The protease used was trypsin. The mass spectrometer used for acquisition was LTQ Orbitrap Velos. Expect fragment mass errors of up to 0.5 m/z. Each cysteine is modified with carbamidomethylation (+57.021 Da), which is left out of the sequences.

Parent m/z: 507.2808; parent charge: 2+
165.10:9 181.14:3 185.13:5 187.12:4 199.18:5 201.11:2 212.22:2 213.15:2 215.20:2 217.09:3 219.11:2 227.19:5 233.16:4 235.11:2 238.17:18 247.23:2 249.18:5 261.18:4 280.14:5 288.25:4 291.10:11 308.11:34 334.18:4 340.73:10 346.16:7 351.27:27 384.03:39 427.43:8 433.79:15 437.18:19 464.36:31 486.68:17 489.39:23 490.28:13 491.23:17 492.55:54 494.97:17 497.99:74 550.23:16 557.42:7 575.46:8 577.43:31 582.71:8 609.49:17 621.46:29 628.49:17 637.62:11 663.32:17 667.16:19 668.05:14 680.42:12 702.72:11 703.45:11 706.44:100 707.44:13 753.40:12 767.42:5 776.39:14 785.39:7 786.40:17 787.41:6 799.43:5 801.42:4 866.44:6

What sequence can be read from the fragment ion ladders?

From precursor m/z 507.2808 and charge 2+, the neutral mass comes to 1012.547 Da.

Beginning at water plus a proton (19.018), read the y ions from the C-terminus:
y 181.14: +162.12 = a gap of unknown composition
y 238.17: +57.03 = G
y 351.27: +113.10 = L/I
y 464.36: +113.09 = L/I
y 577.43: +113.07 = L/I
y 706.44: +129.01 = E
y 866.44: +160.00 = C(+57.02)
Last y -> MH+ (whole peptide): 147.11 = F

b ladder as read from the N-terminus, with a proton (1.007) as the base:
b2 308.11: +307.10 = a mass that would fit C(+57.02) + F, or C(+57.02) + M(+15.99)
b3 437.18: +129.07 = E
b4 550.23: +113.05 = L/I
b5 663.32: +113.09 = L/I
b6 776.39: +113.07 = L/I
Last b -> MH+ - H2O (whole peptide): 219.15 = a gap of unknown composition

The steps fix FCELLLG<162.12>, where a mass stands for residues that they leave open. Leu and Ile weigh the same, so both are written L.

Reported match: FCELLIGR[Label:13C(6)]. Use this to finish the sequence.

162.12 Da is R[Label:13C(6)], whose residues add up to 162.121.
Peptide mass: 1012.547 Da (calculated).

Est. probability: 99%
Identified fragments: 706.44 = y6, 497.99 = precursor-H2O^2, 308.11 = b2, 577.43 = y5, 464.36 = y4, 351.27 = y3, 437.18 = b3, 238.17 = y2, 663.32 = b5, 550.23 = b4, 433.79 = y7^2, 776.39 = b6, 707.44 = y6 M+1, 866.44 = y7, 280.14 = a2, 334.18 = y3-NH3, 181.14 = y1